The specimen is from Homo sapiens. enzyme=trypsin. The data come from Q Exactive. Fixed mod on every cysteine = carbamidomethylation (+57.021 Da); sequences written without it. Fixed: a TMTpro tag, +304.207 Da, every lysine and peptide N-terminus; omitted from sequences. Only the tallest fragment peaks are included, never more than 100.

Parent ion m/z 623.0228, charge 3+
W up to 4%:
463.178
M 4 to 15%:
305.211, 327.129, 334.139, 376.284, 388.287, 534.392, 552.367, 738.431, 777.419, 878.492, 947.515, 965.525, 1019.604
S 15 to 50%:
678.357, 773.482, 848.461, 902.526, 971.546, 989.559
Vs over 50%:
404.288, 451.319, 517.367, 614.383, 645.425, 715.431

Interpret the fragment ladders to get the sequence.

The 3+ precursor at m/z 623.0228 corresponds to a neutral mass of 1866.047 Da.

Reading from the C-terminal end, the y series starts at water plus a proton (19.018):
y1 451.319: +432.301 = K(+304.21)
y2 614.383: +163.064 = Y
y3 715.431: +101.048 = T
y4 878.492: +163.061 = Y
y5 965.525: +87.033 = S
Delta (MH+ - last y): 901.53 = a stretch of undetermined residues

b ladder from the N-terminus, baseline proton = 1.007:
b2 517.367: +516.360 = a gap that could be L/I + V, after taking off the terminal +304.21
b3 645.425: +128.058 = Q
b4 773.482: +128.057 = Q
b5 902.526: +129.044 = E
b6 989.559: +87.033 = S

What the steps support is {516.360}QQESYTYK; they leave the rest open.

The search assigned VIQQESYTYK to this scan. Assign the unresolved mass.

The gap of 516.360 is (tmtpro)-VI, calculated 516.360.
Calculated mass 1866.038 Da; observed 1866.047 Da.

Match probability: 0.99
Peak assignments: 451.32 = y1, 614.38 = y2, 715.43 = y3, 878.49 = y4, 965.53 = y5, 517.37 = b2, 645.43 = b3, 773.48 = b4, 902.53 = b5, 989.56 = b6, 947.52 = y5-H2O, 971.55 = b6-H2O, 376.28 = a1, 305.21 = whole tag